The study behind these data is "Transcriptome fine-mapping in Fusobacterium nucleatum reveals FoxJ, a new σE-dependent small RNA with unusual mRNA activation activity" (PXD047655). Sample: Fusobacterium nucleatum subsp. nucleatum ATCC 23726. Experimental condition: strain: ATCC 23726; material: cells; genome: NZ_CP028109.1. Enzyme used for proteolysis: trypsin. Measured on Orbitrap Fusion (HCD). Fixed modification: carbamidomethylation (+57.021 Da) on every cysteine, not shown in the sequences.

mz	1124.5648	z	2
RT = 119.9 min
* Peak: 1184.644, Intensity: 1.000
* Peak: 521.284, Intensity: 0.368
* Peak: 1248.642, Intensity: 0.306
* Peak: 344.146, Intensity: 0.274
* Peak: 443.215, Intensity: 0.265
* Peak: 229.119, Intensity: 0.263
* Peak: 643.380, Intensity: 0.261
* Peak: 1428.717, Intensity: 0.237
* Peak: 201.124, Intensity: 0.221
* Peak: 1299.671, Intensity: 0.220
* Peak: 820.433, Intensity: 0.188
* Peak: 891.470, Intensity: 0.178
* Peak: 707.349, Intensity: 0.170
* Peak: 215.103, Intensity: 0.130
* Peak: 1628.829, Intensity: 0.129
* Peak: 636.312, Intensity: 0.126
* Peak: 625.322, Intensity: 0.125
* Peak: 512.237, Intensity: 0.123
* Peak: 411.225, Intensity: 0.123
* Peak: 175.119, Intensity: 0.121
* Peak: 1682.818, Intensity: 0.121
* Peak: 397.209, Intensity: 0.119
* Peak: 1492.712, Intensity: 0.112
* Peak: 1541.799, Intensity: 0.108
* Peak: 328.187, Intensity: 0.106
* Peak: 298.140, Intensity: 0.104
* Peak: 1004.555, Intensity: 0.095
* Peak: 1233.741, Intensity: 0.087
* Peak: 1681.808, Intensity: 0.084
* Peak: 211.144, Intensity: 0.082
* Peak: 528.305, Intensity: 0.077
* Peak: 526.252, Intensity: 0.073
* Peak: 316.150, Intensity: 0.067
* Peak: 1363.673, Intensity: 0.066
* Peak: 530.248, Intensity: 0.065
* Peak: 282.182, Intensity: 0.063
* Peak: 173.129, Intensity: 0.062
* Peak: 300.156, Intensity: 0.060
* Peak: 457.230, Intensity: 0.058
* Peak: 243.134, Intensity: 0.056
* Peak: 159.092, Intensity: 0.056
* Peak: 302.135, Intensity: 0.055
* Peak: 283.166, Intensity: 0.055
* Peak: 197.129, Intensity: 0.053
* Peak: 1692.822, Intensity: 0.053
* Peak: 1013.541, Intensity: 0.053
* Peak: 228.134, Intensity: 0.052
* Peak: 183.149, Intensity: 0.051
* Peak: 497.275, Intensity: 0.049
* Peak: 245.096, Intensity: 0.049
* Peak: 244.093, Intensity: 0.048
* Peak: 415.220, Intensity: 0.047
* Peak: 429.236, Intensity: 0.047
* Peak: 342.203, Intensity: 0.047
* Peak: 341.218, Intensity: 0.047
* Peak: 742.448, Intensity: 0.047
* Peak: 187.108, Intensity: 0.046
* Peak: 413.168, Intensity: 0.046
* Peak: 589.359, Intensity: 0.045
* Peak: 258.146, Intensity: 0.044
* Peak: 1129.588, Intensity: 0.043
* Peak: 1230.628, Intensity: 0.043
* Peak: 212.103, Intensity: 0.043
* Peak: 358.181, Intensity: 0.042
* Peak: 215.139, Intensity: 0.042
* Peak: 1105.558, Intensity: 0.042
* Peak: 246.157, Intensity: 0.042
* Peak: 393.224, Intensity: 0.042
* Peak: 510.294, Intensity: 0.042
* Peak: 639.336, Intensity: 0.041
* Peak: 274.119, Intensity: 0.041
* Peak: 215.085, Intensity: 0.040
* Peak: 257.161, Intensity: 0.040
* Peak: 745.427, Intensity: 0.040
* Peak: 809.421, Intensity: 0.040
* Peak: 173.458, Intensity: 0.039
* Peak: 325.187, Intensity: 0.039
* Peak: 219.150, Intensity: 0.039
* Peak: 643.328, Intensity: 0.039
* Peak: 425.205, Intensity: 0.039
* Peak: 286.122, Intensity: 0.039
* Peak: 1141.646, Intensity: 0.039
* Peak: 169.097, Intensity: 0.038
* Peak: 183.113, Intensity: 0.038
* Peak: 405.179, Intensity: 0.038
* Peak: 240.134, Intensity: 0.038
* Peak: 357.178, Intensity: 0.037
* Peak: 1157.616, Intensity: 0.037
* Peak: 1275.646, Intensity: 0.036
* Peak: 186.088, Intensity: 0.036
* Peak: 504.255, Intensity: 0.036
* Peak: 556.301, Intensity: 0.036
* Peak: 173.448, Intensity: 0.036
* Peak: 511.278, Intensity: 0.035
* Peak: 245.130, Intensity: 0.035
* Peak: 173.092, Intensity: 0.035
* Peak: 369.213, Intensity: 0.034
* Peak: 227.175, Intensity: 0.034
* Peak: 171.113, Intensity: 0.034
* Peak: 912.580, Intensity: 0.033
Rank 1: VDIDLSIEDPM[+15.9949]LALADQFAR
Chance of being right: 99%
Alternatives: none found
Mods: oxidation on M11 | Theoretical neutral mass: 2247.1093 Da | Precursor mass error: +2.6 ppm | Intensity explained: 58% | Bonds covered: 17 of 19 | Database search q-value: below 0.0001 | Taxon: Fusobacterium nucleatum
Marked peaks: 175.119 [y1], 246.157 [y2], 393.224 [y3], 521.284 [y4], 636.312 [y5], 707.349 [y6], 820.433 [y7], 891.470 [y8], 1004.555 [y9], 1248.642 [y11], 1363.673 [y12], 1492.712 [y13], 1692.822 [y15], 215.103 [b2], 328.187 [b3], 443.215 [b4], 556.301 [b5], 643.328 [b6], 504.255 [y4-NH3], 1184.644 [y11-CH4SO], 1230.628 [y11-H2O], 1299.671 [y12-CH4SO], 1428.717 [y13-CH4SO], 1541.799 [y14-CH4SO], 1628.829 [y15-CH4SO], 425.205 [b4-H2O], 625.322 [b6-H2O], 187.108 [a2], 415.220 [a4], 528.305 [a5], 298.140 [internal DLS-H2O], 300.156 [internal LAD], 316.150 [internal DLS], 342.203 [internal IDL], 344.146 [internal DID], 358.181 [internal PM[+15.9949]L], 429.236 [internal IDLS], 457.230 [internal DIDL]